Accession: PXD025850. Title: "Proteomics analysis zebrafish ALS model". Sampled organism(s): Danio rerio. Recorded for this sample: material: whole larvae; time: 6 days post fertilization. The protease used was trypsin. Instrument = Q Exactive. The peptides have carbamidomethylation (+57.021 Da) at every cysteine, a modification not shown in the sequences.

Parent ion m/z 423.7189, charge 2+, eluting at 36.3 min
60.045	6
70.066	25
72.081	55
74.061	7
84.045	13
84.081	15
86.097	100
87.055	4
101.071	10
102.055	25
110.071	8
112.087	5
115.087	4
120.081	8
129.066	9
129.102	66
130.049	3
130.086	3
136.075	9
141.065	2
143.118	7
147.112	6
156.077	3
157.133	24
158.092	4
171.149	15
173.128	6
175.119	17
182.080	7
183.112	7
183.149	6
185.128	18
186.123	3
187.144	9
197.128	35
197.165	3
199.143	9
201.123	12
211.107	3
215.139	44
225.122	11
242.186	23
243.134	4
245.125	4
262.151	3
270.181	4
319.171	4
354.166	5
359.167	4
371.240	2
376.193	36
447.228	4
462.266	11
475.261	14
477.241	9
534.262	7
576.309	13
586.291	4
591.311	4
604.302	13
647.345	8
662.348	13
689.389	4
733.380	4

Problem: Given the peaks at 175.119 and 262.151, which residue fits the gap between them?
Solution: Subtraction gives 87.032, which matches the residue mass of serine (S) (87.032).

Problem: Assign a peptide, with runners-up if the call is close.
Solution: EIEVGGSR (confidence 99%)

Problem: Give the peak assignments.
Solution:
y1: 175.119
y2: 262.151
y3: 319.171
y4: 376.193
y5: 475.261
y6: 604.302
b2: 243.134
y1-NH3: 158.092
y2-NH3: 245.125
y4-NH3: 359.167
y6-H2O: 586.291
b2-H2O: 225.122
b3-H2O: 354.166
a1: 102.055
a2: 215.139
Imm-S: 60.045
Imm-V: 72.081
Imm-E-H2O: 84.045
Imm-L/I: 86.097
Imm-R-NH3: 112.087